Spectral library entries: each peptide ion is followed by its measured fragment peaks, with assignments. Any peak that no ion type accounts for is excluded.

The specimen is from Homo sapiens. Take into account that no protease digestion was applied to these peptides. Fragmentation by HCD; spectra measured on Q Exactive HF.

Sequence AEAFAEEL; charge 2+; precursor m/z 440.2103
84.045 18.5 <imm. E-H2O>
86.097 100.0 <imm. L/I>
102.056 55.3 <imm. E>
120.081 13.9 <imm. F>
132.102 96.5 <y1>
173.093 20.1 <a2>
183.077 2.3 <b2-H2O>
191.119 8.4 <int AF-CO>
201.088 45.2 <b2>
219.114 15.3 <int AF>
231.098 1.6 <int EE-CO>
241.083 6.7 <int EE-H2O>
243.135 36.8 <y2-H2O>
259.094 5.7 <int EE>
261.146 3.0 <y2>
272.125 29.5 <b3>
290.151 7.8 <int AFA>
312.120 5.0 <int AEE-H2O>
330.129 7.6 <int AEE>
330.147 2.1 <int EAF-H2O>
348.157 7.8 <int EAF>
391.199 6.7 <a4>
401.185 1.8 <b4-H2O>
419.194 8.5 <b4>
462.236 2.5 <a5>
477.199 1.8 <int FAEE>
490.231 3.7 <b5>
ID confidence: secure